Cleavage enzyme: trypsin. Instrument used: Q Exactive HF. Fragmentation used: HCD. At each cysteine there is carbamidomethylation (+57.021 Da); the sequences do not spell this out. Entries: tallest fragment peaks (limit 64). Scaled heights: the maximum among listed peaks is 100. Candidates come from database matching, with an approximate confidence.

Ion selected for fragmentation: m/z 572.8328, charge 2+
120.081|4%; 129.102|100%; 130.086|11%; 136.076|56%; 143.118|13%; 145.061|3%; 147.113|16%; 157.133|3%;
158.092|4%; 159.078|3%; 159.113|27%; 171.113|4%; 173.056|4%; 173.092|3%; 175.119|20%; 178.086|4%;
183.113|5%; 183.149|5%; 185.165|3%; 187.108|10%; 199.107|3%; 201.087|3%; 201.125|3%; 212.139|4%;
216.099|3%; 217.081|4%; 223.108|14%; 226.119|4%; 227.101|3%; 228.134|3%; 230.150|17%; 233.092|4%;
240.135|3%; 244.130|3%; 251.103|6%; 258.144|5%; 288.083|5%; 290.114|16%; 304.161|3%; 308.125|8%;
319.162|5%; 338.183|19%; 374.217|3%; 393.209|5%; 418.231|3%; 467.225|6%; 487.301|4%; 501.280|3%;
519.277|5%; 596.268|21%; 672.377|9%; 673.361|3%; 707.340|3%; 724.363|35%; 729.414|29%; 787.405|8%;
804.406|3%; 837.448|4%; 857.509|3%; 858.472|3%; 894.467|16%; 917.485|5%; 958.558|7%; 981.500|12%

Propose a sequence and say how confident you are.
SVTKPITVGDK (very strong, 99%)

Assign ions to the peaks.
147.113 is y1; 319.162 is y3; 418.231 is y4; 519.277 is y5; 729.414 is y7; 857.509 is y8; 958.558 is y9; 187.108 is b2; 129.102 is y1-H2O; 130.086 is y1-NH3; 244.130 is y2-H2O; 159.113 is a2

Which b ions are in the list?
b2.

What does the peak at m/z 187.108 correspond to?
The signal at m/z 187.108 is annotated b2: the first 2 residues (SV), charge 1+.